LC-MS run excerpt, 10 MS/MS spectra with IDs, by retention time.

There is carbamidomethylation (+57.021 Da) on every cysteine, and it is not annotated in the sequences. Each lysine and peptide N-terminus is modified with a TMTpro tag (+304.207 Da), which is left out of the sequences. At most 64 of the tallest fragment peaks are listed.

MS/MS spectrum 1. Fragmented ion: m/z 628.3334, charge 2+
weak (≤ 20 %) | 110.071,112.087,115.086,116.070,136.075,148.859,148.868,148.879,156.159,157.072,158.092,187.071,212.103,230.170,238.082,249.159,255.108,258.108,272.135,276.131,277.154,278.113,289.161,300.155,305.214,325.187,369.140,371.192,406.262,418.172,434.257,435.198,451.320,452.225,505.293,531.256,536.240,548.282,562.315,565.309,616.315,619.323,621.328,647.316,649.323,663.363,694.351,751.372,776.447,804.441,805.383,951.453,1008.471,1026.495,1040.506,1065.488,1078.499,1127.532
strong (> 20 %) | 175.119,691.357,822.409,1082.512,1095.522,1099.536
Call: EAGELYNR, probability 99%
Identified fragments:
  175.119 y1 +R
  289.161 y2 +N
  452.225 y3 +Y
  565.309 y4 +L
  694.351 y5 +E
  751.372 y6 +G
  822.409 y7 +A
  434.257 b1 +E
  505.293 b2 +A
  562.315 b3 +G
  691.357 b4 +E
  804.441 b5 +L
  158.092 y1-NH3
  272.135 y2-NH3
  435.198 y3-NH3
  548.282 y4-NH3
  805.383 y7-NH3
  406.262 a1
  663.363 a4
  776.447 a5
  619.323 precursor-H2O 2+
  258.108 internal AGE
  300.155 internal GEL
  371.192 internal AGEL
  112.087 Imm-R-NH3
  136.075 Imm-Y
  305.214 whole tag

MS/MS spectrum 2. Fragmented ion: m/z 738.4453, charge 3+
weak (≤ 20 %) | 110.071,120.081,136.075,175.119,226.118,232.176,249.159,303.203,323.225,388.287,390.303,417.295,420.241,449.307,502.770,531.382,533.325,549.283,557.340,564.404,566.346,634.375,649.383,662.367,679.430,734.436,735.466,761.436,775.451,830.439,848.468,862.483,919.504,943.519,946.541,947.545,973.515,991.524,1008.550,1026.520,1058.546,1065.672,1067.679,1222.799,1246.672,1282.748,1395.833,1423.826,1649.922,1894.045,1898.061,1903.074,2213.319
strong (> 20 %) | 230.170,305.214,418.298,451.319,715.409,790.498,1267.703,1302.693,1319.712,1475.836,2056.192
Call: DELLSEKPEIK, probability 99%
Identified fragments:
  451.319 y1 +K
  564.404 y2 +I
  790.498 y4 +PE
  1222.799 y5 +K
  420.241 b1 +D
  549.283 b2 +E
  662.367 b3 +L
  775.451 b4 +L
  862.483 b5 +S
  991.524 b6 +E
  1423.826 b7 +K
  1649.922 b9 +PE
  973.515 b6-H2O
  634.375 a3
  1395.833 a7
  2213.319 precursor
  649.383 internal SEK
  305.214 whole tag
Another precursor seems to contribute: LDIDSAPITAR [z=2] - y1 175.119, b2 533.325, y5 557.340, y7 715.409, b4 761.436, y8 830.439, b5 848.468, b6 919.504, y9 943.519, y10 1058.546

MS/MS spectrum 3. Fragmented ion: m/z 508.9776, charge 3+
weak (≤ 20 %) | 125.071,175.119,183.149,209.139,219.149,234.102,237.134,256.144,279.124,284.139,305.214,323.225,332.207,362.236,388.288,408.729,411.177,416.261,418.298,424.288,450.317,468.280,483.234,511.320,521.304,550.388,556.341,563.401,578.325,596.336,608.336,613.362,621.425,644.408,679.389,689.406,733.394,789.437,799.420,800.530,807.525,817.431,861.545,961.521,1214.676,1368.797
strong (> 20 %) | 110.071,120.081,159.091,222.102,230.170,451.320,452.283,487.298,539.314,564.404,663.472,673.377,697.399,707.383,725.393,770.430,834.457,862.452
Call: FSWHVIK, probability 99%
Identified fragments:
  451.320 y1 +K
  564.404 y2 +I
  663.472 y3 +V
  800.530 y4 +H
  452.283 b1 +F
  539.314 b2 +S
  725.393 b3 +W
  862.452 b4 +H
  961.521 b5 +V
  521.304 b2-H2O
  707.383 b3-H2O
  424.288 a1
  511.320 a2
  697.399 a3
  834.457 a4
  209.139 internal HV-CO
  237.134 internal HV
  411.177 internal SWH
  110.071 Imm-H
  120.081 Imm-F
  159.091 Imm-W
  305.214 whole tag

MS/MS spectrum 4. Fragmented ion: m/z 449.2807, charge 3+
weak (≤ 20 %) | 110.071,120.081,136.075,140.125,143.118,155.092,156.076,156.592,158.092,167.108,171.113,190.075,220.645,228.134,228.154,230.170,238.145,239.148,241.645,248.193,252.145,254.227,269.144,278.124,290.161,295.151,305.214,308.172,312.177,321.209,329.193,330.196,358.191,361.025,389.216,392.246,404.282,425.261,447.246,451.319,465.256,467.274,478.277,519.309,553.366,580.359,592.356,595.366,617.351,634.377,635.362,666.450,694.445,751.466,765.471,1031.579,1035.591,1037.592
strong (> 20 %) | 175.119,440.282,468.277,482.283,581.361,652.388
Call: YLLGLGLHR, probability 99%
Identified fragments:
  175.119 y1 +R
  312.177 y2 +H
  156.592 y2 2+
  425.261 y3 +L
  482.283 y4 +G
  241.645 y4 2+
  595.366 y5 +L
  652.388 y6 +G
  765.471 y7 +L
  468.277 b1 +Y
  581.361 b2 +L
  694.445 b3 +L
  751.466 b4 +G
  158.092 y1-NH3
  295.151 y2-NH3
  465.256 y4-NH3
  635.362 y6-NH3
  440.282 a1
  553.366 a2
  666.450 a3
  143.118 internal LG-CO
  171.113 internal LG
  228.134 internal GLG
  308.172 internal GLH
  110.071 Imm-H
  136.075 Imm-Y
  305.214 whole tag

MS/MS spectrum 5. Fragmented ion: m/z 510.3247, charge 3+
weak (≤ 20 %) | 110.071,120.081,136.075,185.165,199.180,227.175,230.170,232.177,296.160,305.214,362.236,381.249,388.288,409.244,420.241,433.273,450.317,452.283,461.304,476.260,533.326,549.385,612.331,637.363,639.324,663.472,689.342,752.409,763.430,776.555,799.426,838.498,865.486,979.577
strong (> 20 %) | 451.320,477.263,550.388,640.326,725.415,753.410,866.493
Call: GDYILIVK, probability 99%
Identified fragments:
  451.320 y1 +K
  550.388 y2 +V
  663.472 y3 +I
  776.555 y4 +L
  362.236 b1 +G
  477.263 b2 +D
  640.326 b3 +Y
  753.410 b4 +I
  866.493 b5 +L
  979.577 b6 +I
  612.331 a3
  725.415 a4
  838.498 a5
  199.180 internal IL-CO
  227.175 internal IL
  136.075 Imm-Y
  305.214 whole tag

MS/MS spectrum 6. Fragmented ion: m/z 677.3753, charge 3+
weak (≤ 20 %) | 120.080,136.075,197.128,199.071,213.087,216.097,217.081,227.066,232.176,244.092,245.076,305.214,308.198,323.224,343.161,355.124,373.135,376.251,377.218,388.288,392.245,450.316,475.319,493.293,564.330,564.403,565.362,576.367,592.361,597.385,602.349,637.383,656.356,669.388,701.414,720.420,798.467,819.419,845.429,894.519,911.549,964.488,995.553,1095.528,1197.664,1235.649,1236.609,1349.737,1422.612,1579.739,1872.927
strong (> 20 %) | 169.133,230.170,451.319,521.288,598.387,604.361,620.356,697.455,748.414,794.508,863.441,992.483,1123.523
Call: SEVQDEMLPVFK, probability 99%
Identified fragments:
  451.319 y1 +K
  598.387 y2 +F
  697.455 y3 +V
  794.508 y4 +P
  392.245 b1 +S
  521.288 b2 +E
  620.356 b3 +V
  748.414 b4 +Q
  863.441 b5 +D
  992.483 b6 +E
  1123.523 b7 +M
  1236.609 b8 +L
  602.349 b3-H2O
  845.429 b5-H2O
  493.293 a2
  592.361 a3
  720.420 a4
  964.488 a6
  1095.528 a7
  169.133 internal PV-CO
  197.128 internal PV
  216.097 internal QD-CO
  217.081 internal DE-CO
  227.066 internal DE-H2O
  244.092 internal QD
  245.076 internal DE
  343.161 internal VQD
  355.124 internal QDE-H2O
  373.135 internal QDE
  120.080 Imm-F
  305.214 whole tag

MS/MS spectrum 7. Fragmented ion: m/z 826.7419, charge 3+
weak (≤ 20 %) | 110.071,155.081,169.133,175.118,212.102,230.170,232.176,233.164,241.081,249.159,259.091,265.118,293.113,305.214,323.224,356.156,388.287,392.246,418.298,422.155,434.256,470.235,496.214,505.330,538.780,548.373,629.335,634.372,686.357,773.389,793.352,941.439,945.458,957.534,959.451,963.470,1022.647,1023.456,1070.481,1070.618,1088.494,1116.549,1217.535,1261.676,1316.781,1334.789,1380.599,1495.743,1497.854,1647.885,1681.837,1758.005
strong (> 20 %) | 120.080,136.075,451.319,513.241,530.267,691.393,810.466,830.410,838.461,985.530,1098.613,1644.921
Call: SLEGFFIYEEEGSGVPGSNR, probability 99%
Identified fragments:
  175.118 y1 +R
  530.267 y5
  629.335 y6 +V
  686.357 y7 +G
  773.389 y8 +S
  830.410 y9 +G
  959.451 y10 +E
  1088.494 y11 +E
  1217.535 y12 +E
  1380.599 y13 +Y
  392.246 b1 +S
  505.330 b2 +L
  634.372 b3 +E
  691.393 b4 +G
  838.461 b5 +F
  985.530 b6 +F
  1098.613 b7 +I
  1261.676 b8 +Y
  513.241 y5-NH3
  941.439 y10-H2O
  1070.481 y11-H2O
  810.466 a5
  957.534 a6
  1070.618 a7
  155.081 internal PG
  241.081 internal EE-H2O
  259.091 internal EE
  265.118 internal YE-CO
  293.113 internal YE
  356.156 internal PGSN
  422.155 internal YEE
  120.080 Imm-F
  136.075 Imm-Y
  305.214 whole tag

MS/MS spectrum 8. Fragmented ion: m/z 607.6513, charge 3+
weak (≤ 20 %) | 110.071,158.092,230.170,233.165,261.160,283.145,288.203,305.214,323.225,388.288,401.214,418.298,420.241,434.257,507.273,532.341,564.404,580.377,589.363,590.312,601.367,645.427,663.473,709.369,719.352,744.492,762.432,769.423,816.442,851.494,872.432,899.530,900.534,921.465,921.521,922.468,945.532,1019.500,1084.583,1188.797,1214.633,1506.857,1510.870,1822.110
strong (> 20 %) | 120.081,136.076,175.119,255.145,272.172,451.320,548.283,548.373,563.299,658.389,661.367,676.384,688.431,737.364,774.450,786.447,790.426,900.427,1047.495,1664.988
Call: DSTEYFIIFEPR, probability 99%
Identified fragments:
  175.119 y1 +R
  272.172 y2 +P
  401.214 y3 +E
  548.283 y4 +F
  661.367 y5 +I
  774.450 y6 +I
  921.521 y7 +F
  1084.583 y8 +Y
  420.241 b1 +D
  507.273 b2 +S
  737.364 b4 +TE
  900.427 b5 +Y
  1047.495 b6 +F
  158.092 y1-NH3
  255.145 y2-NH3
  590.312 b3-H2O
  719.352 b4-H2O
  709.369 a4
  872.432 a5
  1019.500 a6
  233.165 internal FI-CO
  261.160 internal FI
  120.081 Imm-F
  136.076 Imm-Y
  305.214 whole tag
Another precursor seems to contribute: EELNMIQGALELR [z=3] - y2 288.203, b2 563.299, y5 601.367, y6 658.389, b3 676.384, y7 786.447, b4 790.426, y8 899.530, b5 921.465

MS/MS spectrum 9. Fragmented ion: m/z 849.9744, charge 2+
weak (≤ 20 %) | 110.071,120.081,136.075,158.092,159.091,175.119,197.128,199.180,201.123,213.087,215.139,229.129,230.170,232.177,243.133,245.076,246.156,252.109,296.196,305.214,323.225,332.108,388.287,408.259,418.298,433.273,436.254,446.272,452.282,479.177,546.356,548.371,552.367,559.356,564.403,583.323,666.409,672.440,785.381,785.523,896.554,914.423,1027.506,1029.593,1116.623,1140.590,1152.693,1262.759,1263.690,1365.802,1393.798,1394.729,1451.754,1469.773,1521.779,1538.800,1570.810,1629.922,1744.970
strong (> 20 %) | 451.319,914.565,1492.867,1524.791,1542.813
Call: MFSDEILLSLAR, probability 99%
Identified fragments:
  175.119 y1 +R
  246.156 y2 +A
  446.272 y4 +SL
  559.356 y5 +L
  672.440 y6 +L
  785.523 y7 +I
  914.565 y8 +E
  1029.593 y9 +D
  1116.623 y10 +S
  1263.690 y11 +F
  436.254 b1 +M
  583.323 b2 +F
  785.381 b4 +SD
  914.423 b5 +E
  1027.506 b6 +I
  1140.590 b7 +L
  158.092 y1-NH3
  229.129 y2-NH3
  896.554 y8-H2O
  408.259 a1
  332.108 internal SDE
  479.177 internal FSDE
  120.081 Imm-F
  305.214 whole tag

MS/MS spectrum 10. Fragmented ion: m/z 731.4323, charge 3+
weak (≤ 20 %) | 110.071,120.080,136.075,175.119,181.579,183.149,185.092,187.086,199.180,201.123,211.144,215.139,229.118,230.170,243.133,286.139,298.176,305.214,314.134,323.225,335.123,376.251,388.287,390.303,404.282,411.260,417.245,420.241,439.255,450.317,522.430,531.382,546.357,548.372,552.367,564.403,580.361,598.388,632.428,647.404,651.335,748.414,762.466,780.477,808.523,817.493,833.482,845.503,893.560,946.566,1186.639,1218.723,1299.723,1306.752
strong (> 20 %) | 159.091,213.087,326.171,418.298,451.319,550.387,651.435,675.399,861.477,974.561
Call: LQEWLPDLLETVK, probability 99%
Identified fragments:
  451.319 y1 +K
  550.387 y2 +V
  651.435 y3 +T
  780.477 y4 +E
  893.560 y5 +L
  1218.723 y8 +PDL
  418.298 b1 +L
  546.357 b2 +Q
  675.399 b3 +E
  861.477 b4 +W
  974.561 b5 +L
  1186.639 b7 +PD
  1299.723 b8 +L
  762.466 y4-H2O
  390.303 a1
  647.404 a3
  833.482 a4
  946.566 a5
  183.149 internal LP-CO
  185.092 internal PD-CO
  201.123 internal TV
  211.144 internal LP
  213.087 internal PD
  215.139 internal LE-CO
  229.118 internal DL
  243.133 internal LE
  326.171 internal LPD
  439.255 internal LPDL
  159.091 Imm-W
  305.214 whole tag

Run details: The specimen is from Mus musculus. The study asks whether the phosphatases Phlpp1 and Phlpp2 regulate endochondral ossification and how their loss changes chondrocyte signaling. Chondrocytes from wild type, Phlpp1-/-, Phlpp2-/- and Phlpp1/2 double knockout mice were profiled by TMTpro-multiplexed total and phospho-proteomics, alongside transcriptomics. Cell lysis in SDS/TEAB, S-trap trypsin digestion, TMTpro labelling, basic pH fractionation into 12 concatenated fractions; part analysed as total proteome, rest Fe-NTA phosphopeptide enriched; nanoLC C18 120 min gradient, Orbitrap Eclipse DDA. Experimental condition: material: chondrocytes; extract: total protein (unenriched); fraction: 01. The protease here was trypsin.